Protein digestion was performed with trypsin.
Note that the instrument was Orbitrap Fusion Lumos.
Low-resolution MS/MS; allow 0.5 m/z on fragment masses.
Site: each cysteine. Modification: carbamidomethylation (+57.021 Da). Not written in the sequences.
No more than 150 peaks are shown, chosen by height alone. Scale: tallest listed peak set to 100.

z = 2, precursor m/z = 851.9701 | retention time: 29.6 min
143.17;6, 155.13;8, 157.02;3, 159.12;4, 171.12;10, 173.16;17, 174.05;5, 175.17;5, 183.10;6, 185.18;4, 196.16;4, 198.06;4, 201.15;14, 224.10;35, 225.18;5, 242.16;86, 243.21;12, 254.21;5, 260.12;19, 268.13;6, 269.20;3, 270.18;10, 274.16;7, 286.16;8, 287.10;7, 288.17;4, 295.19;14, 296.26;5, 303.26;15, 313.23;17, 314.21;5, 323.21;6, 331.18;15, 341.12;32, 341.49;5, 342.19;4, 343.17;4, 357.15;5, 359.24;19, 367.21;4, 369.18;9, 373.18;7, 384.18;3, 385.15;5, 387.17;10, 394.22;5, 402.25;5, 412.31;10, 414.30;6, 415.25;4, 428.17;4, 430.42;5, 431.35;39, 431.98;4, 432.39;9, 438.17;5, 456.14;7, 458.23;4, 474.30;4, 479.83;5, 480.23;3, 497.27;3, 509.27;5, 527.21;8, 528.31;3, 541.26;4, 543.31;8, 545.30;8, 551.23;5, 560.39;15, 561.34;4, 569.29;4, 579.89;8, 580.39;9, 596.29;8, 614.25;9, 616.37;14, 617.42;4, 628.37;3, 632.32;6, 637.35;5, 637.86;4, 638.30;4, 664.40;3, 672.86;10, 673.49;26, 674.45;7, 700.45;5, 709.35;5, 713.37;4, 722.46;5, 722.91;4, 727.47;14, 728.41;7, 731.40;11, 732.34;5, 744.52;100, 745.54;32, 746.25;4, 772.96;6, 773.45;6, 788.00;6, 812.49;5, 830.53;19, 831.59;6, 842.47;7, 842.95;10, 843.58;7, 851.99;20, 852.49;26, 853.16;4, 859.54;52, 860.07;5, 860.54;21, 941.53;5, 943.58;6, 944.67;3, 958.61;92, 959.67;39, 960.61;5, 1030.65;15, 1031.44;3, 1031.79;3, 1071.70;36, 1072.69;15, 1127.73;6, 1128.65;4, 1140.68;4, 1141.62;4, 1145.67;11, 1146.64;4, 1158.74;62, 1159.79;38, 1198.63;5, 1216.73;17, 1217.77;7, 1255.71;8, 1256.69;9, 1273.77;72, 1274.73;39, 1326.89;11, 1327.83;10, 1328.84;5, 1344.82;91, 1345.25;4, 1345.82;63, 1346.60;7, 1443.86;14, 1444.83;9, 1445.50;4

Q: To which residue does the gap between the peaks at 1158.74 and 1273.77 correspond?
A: The residue mass of aspartate (D) is 115.03, which matches the gap of 115.03.

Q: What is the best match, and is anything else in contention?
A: ASTVADSIVDALEKRK
Certainty: secure
Lower-ranked matches: nothing close

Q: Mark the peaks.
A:
159.12 → b2
242.16 → b3-H2O
260.12 → b3
286.16 → y2-NH3
303.26 → y2
331.18 → a4
359.24 → b4
402.25 → a5
412.31 → b5-H2O
414.30 → y3-NH3
430.42 → b5
431.35 → y3
527.21 → b6-H2O
545.30 → b6
560.39 → y4
561.34 → y4 13C
614.25 → b7-H2O
632.32 → b7
672.86 → y12++
673.49 → y5
674.45 → y5 13C
727.47 → y6-NH3 or b8-H2O
744.52 → y6
745.54 → y6 13C
842.95 → parent-H2O++
859.54 → y7
958.61 → y8
959.67 → y8 13C
1030.65 → b11
1071.70 → y9
1072.69 → y9 13C
1140.68 → y10-H2O
1158.74 → y10
1159.79 → y10 13C
1255.71 → y11-H2O
1256.69 → y11-NH3
1273.77 → y11
1274.73 → y11 13C
1344.82 → y12
1443.86 → y13
1444.83 → y13 13C